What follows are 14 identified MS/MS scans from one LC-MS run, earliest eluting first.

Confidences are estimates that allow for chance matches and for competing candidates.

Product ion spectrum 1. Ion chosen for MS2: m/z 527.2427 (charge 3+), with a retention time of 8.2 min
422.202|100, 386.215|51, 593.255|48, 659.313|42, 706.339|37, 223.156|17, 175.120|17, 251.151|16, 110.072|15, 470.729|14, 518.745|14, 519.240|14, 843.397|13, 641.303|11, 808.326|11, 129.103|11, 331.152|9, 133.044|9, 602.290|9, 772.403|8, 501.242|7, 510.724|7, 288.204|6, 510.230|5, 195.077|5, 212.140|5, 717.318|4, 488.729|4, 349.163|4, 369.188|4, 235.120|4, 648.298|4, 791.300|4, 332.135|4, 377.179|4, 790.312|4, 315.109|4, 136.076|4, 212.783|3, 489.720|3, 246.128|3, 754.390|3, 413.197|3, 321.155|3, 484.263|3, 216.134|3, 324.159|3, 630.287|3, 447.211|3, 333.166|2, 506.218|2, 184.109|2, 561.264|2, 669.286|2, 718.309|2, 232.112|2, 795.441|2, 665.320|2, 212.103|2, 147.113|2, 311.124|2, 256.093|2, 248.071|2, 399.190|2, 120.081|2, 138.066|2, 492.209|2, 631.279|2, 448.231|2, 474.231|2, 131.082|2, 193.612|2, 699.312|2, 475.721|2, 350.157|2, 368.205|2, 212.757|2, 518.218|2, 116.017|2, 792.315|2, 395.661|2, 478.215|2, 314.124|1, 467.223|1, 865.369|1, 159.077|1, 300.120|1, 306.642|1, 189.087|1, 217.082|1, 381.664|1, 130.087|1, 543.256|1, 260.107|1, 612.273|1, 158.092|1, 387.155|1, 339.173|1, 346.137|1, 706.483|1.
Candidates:
  SKNSGSSC(+57.02)IGTDPNR (confidence 99%)
Measured neutral mass: 1578.706 Da
Marked peaks:
C(cam) immonium: 133.044
y1-NH3: 158.092
y1: 175.120
y3(2+): 193.612
b2: 216.134
y6-H2O(2+): 321.155
NSGS internal: 346.137
y3-H2O: 368.205
y3-NH3: 369.188
y3: 386.215
b8-H2O(2+): 395.661
b5: 474.231
b10(2+): 489.720
y4: 501.242
y9(2+): 510.230
b6-H2O: 543.256
b6: 561.264
y5: 602.290
b7-H2O: 630.287
y6-H2O: 641.303
b7: 648.298
y6: 659.313
y7-H2O: 754.390
y7: 772.403
b8-H2O: 790.312
b8-NH3: 791.300
b8: 808.326

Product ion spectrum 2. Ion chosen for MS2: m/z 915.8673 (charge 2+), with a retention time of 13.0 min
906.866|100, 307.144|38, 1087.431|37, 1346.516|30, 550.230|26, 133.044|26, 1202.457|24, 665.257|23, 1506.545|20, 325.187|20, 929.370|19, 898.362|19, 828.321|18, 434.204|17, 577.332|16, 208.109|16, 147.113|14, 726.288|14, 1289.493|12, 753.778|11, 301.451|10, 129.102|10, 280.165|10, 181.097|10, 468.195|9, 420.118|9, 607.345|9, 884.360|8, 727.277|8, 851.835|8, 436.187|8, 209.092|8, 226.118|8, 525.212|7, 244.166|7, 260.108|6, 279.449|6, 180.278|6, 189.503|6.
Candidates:
  QPVC(+57.02)GSDGTTYDNEC(+57.02)K (confidence 99%)
Measured neutral mass: 1829.720 Da
Marked peaks:
y1-H2O: 129.102
C(cam) immonium: 133.044
y1: 147.113
b2-H2O: 208.109
b2-NH3: 209.092
b2: 226.118
VC(+57.02) internal: 260.108
y2: 307.144
b3: 325.187
C(+57.02)GSD internal: 420.118
y3: 436.187
b4-NH3: 468.195
b5-NH3: 525.212
y4: 550.230
y5: 665.257
b7-H2O: 726.288
b7-NH3: 727.277
y13(2+): 753.778
y6: 828.321
y15(2+): 851.835
b9-H2O: 884.360
parent-H2O(2+): 906.866
y7: 929.370
y9: 1087.431
y10: 1202.457
y11: 1289.493
y12: 1346.516
y13: 1506.545

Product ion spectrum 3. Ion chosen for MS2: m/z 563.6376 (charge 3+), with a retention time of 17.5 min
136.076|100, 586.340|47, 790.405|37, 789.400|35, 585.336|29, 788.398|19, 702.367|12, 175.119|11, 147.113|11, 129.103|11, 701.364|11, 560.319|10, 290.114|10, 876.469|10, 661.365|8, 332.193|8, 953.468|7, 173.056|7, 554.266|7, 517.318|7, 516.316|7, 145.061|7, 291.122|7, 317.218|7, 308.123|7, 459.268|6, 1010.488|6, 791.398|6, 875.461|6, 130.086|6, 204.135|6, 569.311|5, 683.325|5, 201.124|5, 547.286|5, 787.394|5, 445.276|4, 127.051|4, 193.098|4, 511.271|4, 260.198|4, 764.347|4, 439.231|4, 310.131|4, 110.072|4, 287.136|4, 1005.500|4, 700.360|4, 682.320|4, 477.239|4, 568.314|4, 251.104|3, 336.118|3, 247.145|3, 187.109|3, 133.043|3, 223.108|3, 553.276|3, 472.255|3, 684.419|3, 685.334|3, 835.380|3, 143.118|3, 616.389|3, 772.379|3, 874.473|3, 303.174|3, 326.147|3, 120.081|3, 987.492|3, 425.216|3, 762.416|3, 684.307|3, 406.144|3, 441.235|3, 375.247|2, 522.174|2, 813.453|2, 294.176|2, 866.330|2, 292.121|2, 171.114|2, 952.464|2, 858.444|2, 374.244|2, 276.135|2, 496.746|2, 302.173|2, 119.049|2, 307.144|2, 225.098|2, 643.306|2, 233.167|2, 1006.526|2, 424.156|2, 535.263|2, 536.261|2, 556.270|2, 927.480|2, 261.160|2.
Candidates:
  KAGGGTIVENTTTGINR (confidence 90%)
Measured neutral mass: 1687.891 Da
Marked peaks:
y1: 175.119
y4: 459.268
b6: 472.255
y5: 560.319
b7-NH3: 568.314
b7: 585.336
y6: 661.365
y7: 762.416
y16-NH3(2+): 772.379
b9: 813.453
y8-H2O: 858.444
y8: 876.469
b10: 927.480
y9-H2O: 987.492
y9: 1005.500

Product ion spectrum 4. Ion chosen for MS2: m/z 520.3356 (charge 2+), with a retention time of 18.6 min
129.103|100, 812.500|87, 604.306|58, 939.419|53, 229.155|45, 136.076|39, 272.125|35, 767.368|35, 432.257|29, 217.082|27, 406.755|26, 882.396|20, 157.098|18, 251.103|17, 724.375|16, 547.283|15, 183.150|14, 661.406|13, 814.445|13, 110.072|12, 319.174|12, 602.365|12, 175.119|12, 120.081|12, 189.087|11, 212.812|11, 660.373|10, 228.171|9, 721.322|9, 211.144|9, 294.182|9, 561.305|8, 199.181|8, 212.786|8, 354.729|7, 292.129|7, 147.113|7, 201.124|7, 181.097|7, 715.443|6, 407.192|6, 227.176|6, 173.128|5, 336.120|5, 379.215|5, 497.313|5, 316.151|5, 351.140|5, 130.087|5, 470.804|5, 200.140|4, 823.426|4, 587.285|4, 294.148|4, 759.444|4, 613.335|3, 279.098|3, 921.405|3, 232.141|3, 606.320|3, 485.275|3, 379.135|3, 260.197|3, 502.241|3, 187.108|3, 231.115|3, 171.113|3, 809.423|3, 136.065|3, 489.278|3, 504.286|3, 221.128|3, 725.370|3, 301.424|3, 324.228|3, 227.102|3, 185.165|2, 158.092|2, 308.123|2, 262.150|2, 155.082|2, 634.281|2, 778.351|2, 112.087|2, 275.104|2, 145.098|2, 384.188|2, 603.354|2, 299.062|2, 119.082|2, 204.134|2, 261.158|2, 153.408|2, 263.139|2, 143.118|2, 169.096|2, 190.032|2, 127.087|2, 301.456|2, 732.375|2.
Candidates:
  VKPLLQVSR (confidence 95%)
Measured neutral mass: 1038.657 Da
Marked peaks:
R-NH3 immonium: 112.087
y1-NH3: 158.092
y1: 175.119
b2-NH3: 211.144
b2: 228.171
y2: 262.150
y7(2+): 406.755
y8(2+): 470.804
y4: 489.278
y5: 602.365
y6: 715.443
y7: 812.500
Probable co-eluting peptide: VGDYGDISGR, charge 2, m/z 519.75; its peaks: b2 157.098, y2 232.141, b3 272.125, y3 319.174, y4 432.257, y5 547.283, y6 604.306, y7 767.368, y8 882.396, y9 939.419

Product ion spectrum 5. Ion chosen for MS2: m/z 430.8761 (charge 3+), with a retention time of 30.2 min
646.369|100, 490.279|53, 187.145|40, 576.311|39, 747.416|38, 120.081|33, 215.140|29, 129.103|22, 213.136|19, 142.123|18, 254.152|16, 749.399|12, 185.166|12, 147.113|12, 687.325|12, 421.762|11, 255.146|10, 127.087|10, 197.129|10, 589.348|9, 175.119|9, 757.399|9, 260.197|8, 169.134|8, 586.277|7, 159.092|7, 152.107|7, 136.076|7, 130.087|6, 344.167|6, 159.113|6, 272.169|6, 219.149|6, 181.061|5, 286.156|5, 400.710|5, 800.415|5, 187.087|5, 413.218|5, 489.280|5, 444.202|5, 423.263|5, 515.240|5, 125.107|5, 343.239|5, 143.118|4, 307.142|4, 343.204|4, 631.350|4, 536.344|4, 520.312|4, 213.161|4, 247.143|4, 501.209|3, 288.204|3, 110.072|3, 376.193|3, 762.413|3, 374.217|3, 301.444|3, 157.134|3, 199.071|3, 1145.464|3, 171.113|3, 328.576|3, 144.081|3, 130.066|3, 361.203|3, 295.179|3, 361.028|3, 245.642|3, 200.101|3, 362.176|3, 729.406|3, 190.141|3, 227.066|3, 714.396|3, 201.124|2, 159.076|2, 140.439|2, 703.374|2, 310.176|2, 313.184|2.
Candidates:
  EDFVLTAAHC(+57.02)K (confidence 90%)
Measured neutral mass: 1289.606 Da
Marked peaks:
H immonium: 110.072
F immonium: 120.081
y1-H2O: 129.103
y1-NH3: 130.087
y1: 147.113
b2-H2O: 227.066
y2: 307.142
y6(2+): 344.167
y7(2+): 400.710
y3: 444.202
y4: 515.240
y5: 586.277
y6: 687.325
y7: 800.415

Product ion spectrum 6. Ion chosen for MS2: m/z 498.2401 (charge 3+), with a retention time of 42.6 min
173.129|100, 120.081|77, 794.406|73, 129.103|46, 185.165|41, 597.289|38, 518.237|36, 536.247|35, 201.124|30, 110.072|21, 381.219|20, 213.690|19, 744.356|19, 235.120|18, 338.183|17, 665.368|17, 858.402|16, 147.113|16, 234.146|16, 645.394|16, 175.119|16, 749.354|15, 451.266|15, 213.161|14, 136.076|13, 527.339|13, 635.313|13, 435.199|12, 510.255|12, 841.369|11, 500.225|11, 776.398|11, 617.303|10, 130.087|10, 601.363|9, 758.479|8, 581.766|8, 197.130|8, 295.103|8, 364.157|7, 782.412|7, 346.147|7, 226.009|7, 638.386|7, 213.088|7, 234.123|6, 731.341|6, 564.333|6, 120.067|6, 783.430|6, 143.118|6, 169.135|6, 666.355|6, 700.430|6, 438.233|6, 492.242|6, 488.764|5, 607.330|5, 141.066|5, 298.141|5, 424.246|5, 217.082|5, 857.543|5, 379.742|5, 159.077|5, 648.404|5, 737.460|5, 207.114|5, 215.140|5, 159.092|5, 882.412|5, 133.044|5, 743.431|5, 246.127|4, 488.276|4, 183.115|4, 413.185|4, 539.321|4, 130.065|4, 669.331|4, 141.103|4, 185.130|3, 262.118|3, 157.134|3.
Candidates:
  HPEATVNFSEFSK (confidence 99%)
Measured neutral mass: 1491.698 Da
Marked peaks:
H immonium: 110.072
F immonium: 120.081
y1-H2O: 129.103
y1-NH3: 130.087
y1: 147.113
y2: 234.146
b2: 235.120
PEA internal: 298.141
b3-H2O: 346.147
b3: 364.157
y3: 381.219
b4: 435.199
b9(2+): 492.242
y4: 510.255
b5-H2O: 518.237
b5: 536.247
y5: 597.289
b6-H2O: 617.303
b6: 635.313
y12-H2O(2+): 669.331
b7-H2O: 731.341
y6: 744.356
b7: 749.354
y7-NH3: 841.369
y7: 858.402

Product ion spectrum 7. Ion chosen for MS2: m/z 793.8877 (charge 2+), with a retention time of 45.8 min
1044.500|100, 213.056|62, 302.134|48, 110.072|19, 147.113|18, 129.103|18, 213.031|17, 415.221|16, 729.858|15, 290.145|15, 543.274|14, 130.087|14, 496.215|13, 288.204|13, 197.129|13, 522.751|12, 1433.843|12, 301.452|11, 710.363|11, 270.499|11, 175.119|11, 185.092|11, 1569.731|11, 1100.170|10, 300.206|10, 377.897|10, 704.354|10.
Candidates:
  SDVLQPGADVSLDDR (confidence 90%)
Measured neutral mass: 1585.761 Da
Marked peaks:
y1: 175.119
y2: 290.145
b3: 302.134
b4: 415.221
y10(2+): 522.751
b5: 543.274
y6: 704.354
y10: 1044.500

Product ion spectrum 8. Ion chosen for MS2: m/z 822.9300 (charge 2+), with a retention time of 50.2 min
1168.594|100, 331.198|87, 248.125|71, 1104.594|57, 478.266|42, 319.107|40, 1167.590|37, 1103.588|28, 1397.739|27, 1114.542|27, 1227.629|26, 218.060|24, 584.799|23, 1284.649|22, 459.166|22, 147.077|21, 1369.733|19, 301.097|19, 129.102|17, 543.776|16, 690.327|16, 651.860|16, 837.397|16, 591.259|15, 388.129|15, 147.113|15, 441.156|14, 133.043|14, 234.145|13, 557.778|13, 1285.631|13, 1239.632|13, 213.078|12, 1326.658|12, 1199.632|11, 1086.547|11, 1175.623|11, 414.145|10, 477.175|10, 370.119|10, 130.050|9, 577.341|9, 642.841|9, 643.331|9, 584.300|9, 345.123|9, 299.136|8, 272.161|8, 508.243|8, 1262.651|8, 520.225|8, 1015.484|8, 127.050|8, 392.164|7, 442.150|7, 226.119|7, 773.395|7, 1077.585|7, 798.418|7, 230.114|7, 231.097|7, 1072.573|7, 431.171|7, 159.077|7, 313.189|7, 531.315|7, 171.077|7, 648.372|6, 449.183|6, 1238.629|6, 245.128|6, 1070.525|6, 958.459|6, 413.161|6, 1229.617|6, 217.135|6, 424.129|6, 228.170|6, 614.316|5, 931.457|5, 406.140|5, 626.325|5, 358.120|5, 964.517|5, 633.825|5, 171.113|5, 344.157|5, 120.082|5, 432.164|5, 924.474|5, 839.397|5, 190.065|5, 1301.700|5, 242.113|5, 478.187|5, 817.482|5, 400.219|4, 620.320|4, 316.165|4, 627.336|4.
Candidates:
  TGNAGGRLAC(+57.02)GVIGITQ (confidence 99%)
Measured neutral mass: 1643.845 Da
Marked peaks:
y1-NH3: 130.050
C(cam) immonium: 133.043
y1: 147.077
b2: 159.077
y2-H2O: 230.114
y2-NH3: 231.097
a3: 245.128
y2: 248.125
GIT internal: 272.161
a4: 316.165
b4: 344.157
y4-H2O: 400.219
b11(2+): 508.243
y5: 531.315
b12(2+): 557.778
b13(2+): 614.316
b14-H2O(2+): 633.825
y13-NH3(2+): 642.841
b9: 798.418
b10: 958.459
b11: 1015.484
a12: 1086.547
b12: 1114.542
a13: 1199.632
b13: 1227.629
b14: 1284.649
y13: 1301.700
a15: 1369.733
b15: 1397.739
Probable co-eluting peptide: C(+57.02)GTSAPFM(+15.99)QAVFPSK, charge 2, m/z 822.38; its peaks: y1 147.113, b2 218.060, y2 234.145, b3 319.107, y3 331.198, b4 406.140, b5 477.175, y4 478.266, y6 648.372, y10 1167.590, y11 1238.629

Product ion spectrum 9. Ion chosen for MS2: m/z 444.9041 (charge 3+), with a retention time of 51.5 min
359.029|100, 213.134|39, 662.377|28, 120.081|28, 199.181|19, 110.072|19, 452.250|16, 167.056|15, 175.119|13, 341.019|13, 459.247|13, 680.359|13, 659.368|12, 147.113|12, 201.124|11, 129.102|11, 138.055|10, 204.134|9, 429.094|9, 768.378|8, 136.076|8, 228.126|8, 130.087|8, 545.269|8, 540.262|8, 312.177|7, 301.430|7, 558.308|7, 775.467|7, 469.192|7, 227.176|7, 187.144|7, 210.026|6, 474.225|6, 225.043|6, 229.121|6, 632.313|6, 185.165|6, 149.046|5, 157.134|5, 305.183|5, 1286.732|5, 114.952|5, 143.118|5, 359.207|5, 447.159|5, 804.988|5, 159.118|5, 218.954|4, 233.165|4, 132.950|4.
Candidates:
  VHM(+15.99)VGIDIFTGK (confidence 95%)
Measured neutral mass: 1331.690 Da
Marked peaks:
H immonium: 110.072
F immonium: 120.081
y1-H2O: 129.102
y1-NH3: 130.087
y1: 147.113
y2: 204.134
y3: 305.183
y4: 452.250
b5: 540.262
y6: 680.359
b7: 768.378

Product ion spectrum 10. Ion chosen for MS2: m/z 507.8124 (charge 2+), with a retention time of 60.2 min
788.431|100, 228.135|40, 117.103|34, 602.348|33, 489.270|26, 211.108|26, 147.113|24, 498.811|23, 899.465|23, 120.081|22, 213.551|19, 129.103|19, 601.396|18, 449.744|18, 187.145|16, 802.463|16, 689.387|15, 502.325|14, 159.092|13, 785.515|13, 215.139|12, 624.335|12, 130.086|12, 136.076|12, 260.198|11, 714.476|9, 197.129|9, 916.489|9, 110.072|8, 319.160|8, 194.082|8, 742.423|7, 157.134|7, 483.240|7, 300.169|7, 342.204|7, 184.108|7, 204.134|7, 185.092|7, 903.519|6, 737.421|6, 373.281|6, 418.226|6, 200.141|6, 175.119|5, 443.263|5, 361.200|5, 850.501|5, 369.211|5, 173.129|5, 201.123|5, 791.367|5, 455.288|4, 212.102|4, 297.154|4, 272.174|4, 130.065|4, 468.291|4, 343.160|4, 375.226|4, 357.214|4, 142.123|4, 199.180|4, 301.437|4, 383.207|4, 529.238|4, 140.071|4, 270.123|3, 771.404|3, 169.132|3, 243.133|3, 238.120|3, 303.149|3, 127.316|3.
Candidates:
  QTALVELLK (confidence 99%)
Measured neutral mass: 1013.610 Da
Marked peaks:
y1-H2O: 129.103
y1-NH3: 130.086
y1: 147.113
b2-H2O: 212.102
y2: 260.198
y3: 373.281
parent-H2O(2+): 498.811
y4: 502.325
y5: 601.396
b6-H2O: 624.335
y6: 714.476
b7-H2O: 737.421
y7: 785.515
b8-H2O: 850.501
Probable co-eluting peptide: LTLSALVDGK, charge 2, m/z 508.80; its peaks: y2 204.134, b2 215.139, y3 319.160, y6 602.348, y7 689.387, y8 802.463, y9 903.519

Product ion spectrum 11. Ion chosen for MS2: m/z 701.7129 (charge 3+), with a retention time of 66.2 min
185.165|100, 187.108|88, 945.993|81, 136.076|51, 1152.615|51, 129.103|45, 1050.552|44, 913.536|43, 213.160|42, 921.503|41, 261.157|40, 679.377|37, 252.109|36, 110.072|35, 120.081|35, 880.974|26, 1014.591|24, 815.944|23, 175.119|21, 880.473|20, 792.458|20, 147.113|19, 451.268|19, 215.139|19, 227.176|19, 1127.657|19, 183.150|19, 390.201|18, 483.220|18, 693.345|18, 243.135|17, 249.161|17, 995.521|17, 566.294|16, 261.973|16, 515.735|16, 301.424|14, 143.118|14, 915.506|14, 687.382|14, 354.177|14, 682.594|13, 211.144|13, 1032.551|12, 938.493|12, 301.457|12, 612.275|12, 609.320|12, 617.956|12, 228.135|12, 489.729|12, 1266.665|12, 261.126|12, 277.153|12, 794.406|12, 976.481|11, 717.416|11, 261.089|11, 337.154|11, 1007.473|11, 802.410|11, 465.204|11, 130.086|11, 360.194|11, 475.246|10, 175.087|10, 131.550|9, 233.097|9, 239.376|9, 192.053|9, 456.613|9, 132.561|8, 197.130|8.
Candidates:
  LVMEAASHHLTPVTLELGGK (confidence 98%)
Measured neutral mass: 2102.117 Da
Marked peaks:
H immonium: 110.072
y1-H2O: 129.103
y1-NH3: 130.086
y1: 147.113
a2: 185.165
y2-NH3: 187.108
b2: 213.160
LGG internal: 228.135
y3: 261.157
SHHL internal: 475.246
y7: 717.416
y16(2+): 815.944
y17(2+): 880.473
y17(2+) 13C: 880.974
y9: 913.536
y18(2+): 945.993
y19(2+): 995.521
y10: 1014.591

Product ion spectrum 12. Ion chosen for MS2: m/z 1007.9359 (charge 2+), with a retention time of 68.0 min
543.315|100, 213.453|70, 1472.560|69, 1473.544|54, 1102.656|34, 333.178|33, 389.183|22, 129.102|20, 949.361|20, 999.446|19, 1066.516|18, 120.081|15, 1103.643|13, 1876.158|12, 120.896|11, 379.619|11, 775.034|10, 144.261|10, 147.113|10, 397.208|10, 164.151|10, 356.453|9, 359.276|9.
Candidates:
  RC(+57.02)ELC(+57.02)DDGFFGDPLGEK (confidence 90%)
Measured neutral mass: 2013.857 Da
Marked peaks:
F immonium: 120.081
y1-H2O: 129.102
y1: 147.113
y3: 333.178
PLGE internal: 397.208
y5: 543.315
b7: 949.361
y10: 1066.516
b12: 1472.560

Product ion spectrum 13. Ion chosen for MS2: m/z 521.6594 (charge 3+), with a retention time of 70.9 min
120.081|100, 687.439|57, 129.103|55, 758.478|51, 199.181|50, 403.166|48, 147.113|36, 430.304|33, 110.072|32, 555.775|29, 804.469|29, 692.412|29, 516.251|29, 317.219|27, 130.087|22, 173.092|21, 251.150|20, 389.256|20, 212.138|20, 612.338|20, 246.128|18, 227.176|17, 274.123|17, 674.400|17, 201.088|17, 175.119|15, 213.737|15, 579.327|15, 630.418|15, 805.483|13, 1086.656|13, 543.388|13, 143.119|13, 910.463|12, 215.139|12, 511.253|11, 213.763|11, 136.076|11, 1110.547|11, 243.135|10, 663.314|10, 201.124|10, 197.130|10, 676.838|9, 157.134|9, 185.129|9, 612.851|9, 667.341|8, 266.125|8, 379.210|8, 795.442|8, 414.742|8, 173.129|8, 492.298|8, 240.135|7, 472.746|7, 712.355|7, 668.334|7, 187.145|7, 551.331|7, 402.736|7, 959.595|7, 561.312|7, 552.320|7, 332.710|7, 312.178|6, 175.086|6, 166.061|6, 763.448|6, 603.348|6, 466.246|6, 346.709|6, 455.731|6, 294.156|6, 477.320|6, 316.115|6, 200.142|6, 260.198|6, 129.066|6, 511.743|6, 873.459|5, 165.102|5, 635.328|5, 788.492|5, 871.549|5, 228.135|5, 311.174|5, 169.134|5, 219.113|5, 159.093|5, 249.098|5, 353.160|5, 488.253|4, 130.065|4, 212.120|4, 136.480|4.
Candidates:
  LLIHQSLAGSIIGLK (confidence 99%)
Measured neutral mass: 1561.956 Da
Marked peaks:
H immonium: 110.072
y1-H2O: 129.103
y1-NH3: 130.087
y1: 147.113
a2: 199.181
b2: 227.176
y2: 260.198
y3: 317.219
b6(2+): 346.709
HQS internal: 353.160
IHQ internal: 379.210
y4: 430.304
b4: 477.320
y5: 543.388
y12-H2O(2+): 603.348
y6: 630.418
b6-H2O: 674.400
y7: 687.439
b6: 692.412
y8: 758.478
y11: 1086.656
Probable co-eluting peptide: C(+57.02)LELFAELAEDKDNYKK, charge 4, m/z 522.26; its peaks: b2 274.123, b3 403.166, b4 516.251, b5 663.314, y5 667.341, y6 795.442, y7 910.463, y9 1110.547

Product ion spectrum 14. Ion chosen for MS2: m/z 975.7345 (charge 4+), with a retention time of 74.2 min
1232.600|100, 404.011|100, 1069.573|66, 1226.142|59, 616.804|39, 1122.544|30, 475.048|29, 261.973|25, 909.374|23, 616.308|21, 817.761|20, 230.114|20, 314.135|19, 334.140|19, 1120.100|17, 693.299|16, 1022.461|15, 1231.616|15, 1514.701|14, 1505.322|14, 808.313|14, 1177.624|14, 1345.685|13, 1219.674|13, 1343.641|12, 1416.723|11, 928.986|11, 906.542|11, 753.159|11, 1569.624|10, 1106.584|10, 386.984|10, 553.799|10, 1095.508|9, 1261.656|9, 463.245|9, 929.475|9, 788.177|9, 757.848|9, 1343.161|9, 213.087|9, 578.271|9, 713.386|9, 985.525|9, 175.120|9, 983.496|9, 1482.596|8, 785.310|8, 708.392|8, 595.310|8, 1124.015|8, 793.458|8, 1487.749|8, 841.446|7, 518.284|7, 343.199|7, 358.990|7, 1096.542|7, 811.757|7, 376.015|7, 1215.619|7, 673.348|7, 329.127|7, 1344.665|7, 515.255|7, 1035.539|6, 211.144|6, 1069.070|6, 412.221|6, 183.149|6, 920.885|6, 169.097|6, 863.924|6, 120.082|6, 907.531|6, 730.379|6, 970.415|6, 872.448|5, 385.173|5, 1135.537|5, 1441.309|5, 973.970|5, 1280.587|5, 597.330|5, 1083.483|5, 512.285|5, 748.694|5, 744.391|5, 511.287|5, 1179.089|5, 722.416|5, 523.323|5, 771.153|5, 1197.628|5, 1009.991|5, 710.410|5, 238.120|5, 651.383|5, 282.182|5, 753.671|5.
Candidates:
  LETAVTIGDTITPAC(+57.02)LPEAGYVLPHNAPC(+57.02)YVTGWGR (confidence 90%)
Measured neutral mass: 3898.909 Da
Marked peaks:
y1: 175.120
y4(2+): 238.120
b6-H2O: 597.330
b7-H2O: 710.410
y20(3+): 748.694
y13(2+): 757.848
y15(2+): 863.924
y17(2+): 973.970
b10-H2O: 983.496
y9: 1095.508
y20(2+): 1122.544
y21(2+): 1179.089
b12-H2O: 1197.628
y11: 1280.587
y24(2+): 1343.161
y13: 1514.701

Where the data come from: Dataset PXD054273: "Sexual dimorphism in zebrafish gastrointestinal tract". The analysed material came from Danio rerio. Label-free proteomics of the zebrafish gastrointestinal tract to identify proteins underlying sexual dimorphism in digestion, absorption and drug metabolism. Enzyme used for proteolysis: trypsin. The mass spectrometer used was Q Exactive HF, with HCD as the fragmentation method.